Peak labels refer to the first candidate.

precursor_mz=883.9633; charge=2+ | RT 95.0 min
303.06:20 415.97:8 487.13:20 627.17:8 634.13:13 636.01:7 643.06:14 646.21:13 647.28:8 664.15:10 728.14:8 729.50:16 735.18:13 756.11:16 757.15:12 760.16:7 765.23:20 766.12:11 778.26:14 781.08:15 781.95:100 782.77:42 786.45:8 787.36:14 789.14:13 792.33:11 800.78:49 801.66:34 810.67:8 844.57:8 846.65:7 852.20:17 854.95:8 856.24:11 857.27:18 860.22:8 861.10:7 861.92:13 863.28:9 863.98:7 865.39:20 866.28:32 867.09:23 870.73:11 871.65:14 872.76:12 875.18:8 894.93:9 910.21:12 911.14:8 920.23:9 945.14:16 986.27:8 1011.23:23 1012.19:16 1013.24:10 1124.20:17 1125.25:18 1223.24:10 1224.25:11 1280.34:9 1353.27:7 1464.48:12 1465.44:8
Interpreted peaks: y3 +GAR 303.06 | y4 +L 415.97 | y5 +A 487.13 | y6 +F 634.13 | y7 +F 781.08 | y8 +E 910.21 | y9 +T 1011.23 | y10 +I 1124.20 | y11 +V 1223.24 | y14++ +PLE 781.95 | b6 643.06 | b7 +I 756.11 | b8 +T 857.27 | b9 +E 986.27 | b11 +FF 1280.34 | b13 +AL 1464.48 | a7 728.14 | y8 M+1 911.14 | y9 M+1 1012.19
Rank 1: GM(+15.99)PLEVITEFFALGAR
Est. probability: 99%
Mods: oxidation on M2
Elemental formula: C81H127N19O23S
Monoisotopic mass: 1765.9073 Da
Error: +2.7 ppm
Intensity explained: 36%
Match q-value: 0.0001
Residues the ladder does not order: G1-M2, P3-E5, G14-R16

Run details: Protein digestion was performed with trypsin. For these spectra the fragmentation method was CID. Low-resolution MS/MS; allow 0.5 m/z on fragment masses.